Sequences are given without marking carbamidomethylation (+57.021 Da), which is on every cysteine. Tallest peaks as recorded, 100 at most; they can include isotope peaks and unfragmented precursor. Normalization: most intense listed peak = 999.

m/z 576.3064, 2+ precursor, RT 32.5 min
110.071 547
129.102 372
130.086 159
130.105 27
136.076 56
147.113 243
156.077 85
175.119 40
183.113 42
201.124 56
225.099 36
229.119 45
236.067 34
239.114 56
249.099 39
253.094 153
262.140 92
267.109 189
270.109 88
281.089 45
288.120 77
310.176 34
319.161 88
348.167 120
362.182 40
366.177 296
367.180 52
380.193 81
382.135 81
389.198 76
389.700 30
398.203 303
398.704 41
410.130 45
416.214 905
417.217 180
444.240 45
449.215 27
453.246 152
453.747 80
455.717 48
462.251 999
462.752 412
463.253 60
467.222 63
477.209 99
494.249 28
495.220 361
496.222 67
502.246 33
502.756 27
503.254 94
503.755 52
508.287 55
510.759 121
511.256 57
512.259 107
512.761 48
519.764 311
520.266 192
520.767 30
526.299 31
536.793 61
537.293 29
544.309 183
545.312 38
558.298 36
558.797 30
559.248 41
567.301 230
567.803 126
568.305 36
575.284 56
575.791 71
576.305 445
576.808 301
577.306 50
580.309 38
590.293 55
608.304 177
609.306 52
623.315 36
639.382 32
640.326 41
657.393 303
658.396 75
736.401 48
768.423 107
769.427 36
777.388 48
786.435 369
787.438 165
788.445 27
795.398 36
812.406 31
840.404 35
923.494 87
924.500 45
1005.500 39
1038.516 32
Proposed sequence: LDHELKPGDK, confident
Molecular formula: C50H82N14O17 | Theoretical neutral mass: 1150.5982 Da | Error: +0.0 ppm | Backbone bonds with an ion: 9 of 9 | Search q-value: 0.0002 | Observed mass: 1150.598 Da
Ions assigned:
- 110.071: imm. H
- 129.102: y1-18
- 130.086: y1-17
- 130.105: y1-18 isotope
- 147.113: y1
- 201.124: a2
- 225.099: int(DH-28)
- 229.119: b2
- 239.114: int(HE-28)
- 249.099: int(HE-18)
- 253.094: int(DH)
- 262.140: y2
- 267.109: int(HE)
- 270.109: int(PGD)
- 319.161: y3
- 348.167: b3-18
- 362.182: int(HEL-18)
- 366.177: b3
- 367.180: b3 isotope
- 380.193: int(HEL)
- 382.135: int(DHE)
- 398.203: y4-18
- 416.214: y4
- 417.217: y4 isotope
- 453.246: y8-18^2+
- 453.747: y8-18^2+ isotope
- 462.251: y8^2+
- 462.752: y8^2+ isotope
- 463.253: y8^2+ 2nd isotope
- 467.222: a4
- 477.209: b4-18
- 494.249: b9-18^2+
- 495.220: b4
- 496.222: b4 isotope
- 503.254: b9^2+
- 503.755: b9^2+ isotope
- 508.287: int(HELK)
- 510.759: y9-18^2+
- 511.256: y9-18^2+ isotope
- 519.764: y9^2+
- 520.266: y9^2+ isotope
- 520.767: y9^2+ 2nd isotope
- 526.299: y5-18
- 544.309: y5
- 545.312: y5 isotope
- 567.301: parent-18^2+
- 567.803: parent-18^2+ isotope
- 568.305: parent-18^2+ 2nd isotope
- 576.305: parent^2+
- 576.808: parent^2+ isotope
- 577.306: parent^2+ 2nd isotope
- 580.309: a5
- 590.293: b5-18
- 608.304: b5
- 609.306: b5 isotope
- 639.382: y6-18
- 657.393: y6
- 658.396: y6 isotope
- 736.401: b6
- 768.423: y7-18
- 769.427: y7-18 isotope
- 786.435: y7
- 787.438: y7 isotope
- 788.445: y7 2nd isotope
- 923.494: y8
- 924.500: y8 isotope
- 1005.500: b9
- 1038.516: y9

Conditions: Proteins were proteolysed with trypsin. Instrument = Orbitrap Exploris 480; fragmentation = HCD.